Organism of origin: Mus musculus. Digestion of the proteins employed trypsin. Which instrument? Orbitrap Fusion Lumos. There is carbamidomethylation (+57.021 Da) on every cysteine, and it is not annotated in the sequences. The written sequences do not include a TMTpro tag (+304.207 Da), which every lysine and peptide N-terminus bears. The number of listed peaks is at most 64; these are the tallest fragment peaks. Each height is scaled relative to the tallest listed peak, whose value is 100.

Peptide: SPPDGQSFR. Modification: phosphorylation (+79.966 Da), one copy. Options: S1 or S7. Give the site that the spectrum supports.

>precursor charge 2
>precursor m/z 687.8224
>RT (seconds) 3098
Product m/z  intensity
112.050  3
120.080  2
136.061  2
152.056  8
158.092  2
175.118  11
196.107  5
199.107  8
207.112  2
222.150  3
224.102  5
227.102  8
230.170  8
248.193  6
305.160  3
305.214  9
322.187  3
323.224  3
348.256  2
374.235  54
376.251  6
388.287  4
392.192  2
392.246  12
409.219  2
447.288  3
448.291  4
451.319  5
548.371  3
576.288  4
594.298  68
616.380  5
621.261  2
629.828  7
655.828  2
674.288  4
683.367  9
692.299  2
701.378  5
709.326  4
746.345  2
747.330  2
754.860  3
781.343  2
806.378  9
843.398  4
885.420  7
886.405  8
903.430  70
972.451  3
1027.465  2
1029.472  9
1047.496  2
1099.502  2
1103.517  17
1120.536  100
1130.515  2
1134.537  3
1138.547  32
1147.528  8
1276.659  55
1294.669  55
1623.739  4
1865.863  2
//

Modification at S1 explains y5 at 594.298, y7 at 806.378 and y8 at 903.430; modification at S7 does not. The answer is S1, corresponding to S(ph)PPDGQSFR.

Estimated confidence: confident
Fragment assignments: 903.430 y8, 594.298 y5, 175.118 y1, 305.214 intact tag, 806.378 y7, 683.367 b4-H3PO4, 886.405 y8-NH3, 885.420 y8-H2O, 709.326 y6, 576.288 y5-H2O, 305.160 y2-NH3, 322.187 y2, 392.192 y3-NH3, 158.092 y1-NH3, 409.219 y3, 692.299 y6-NH3, 120.080 imm(F), 781.343 b4